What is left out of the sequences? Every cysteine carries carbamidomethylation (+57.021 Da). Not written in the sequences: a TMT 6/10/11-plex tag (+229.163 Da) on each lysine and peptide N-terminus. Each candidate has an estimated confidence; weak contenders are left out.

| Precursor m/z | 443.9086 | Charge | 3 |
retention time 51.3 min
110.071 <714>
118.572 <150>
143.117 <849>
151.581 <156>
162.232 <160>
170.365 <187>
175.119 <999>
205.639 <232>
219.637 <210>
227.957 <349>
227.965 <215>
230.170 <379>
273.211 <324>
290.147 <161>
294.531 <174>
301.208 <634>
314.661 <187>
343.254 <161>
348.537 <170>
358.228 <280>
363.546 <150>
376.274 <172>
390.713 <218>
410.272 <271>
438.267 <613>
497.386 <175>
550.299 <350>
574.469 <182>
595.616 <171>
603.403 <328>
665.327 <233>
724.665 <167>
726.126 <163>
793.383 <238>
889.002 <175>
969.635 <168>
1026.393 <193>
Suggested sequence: AHVQDFIDR (firm)
Mods: only the fixed ones
Theoretical neutral mass: 1328.7040 Da
Precursor error: -0.0 ppm
Intensity explained: 50%
Bond coverage: 7 of 8
Order taken from the database: F6-I7
Interpreted peaks:
175.119  y1
290.147  y2
550.299  y4
665.327  y5
793.383  y6
301.208  b1
438.267  b2
219.637  b2^2+
390.713  b5^2+
273.211  a1
410.272  a2
110.071  immonium H
230.170  whole tag

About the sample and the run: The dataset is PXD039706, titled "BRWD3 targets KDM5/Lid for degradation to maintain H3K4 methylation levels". The sample derives from Drosophila melanogaster. Sample details: material: embryos; time: 18-24 h after egg laying; extract: anti-HA immunoprecipitation; mixed conditions: BRWD3-HA IP and Oregon-R control IP, 3 replicates each. Digest: trypsin. Fragment spectra were generated by HCD and measured on Orbitrap Fusion.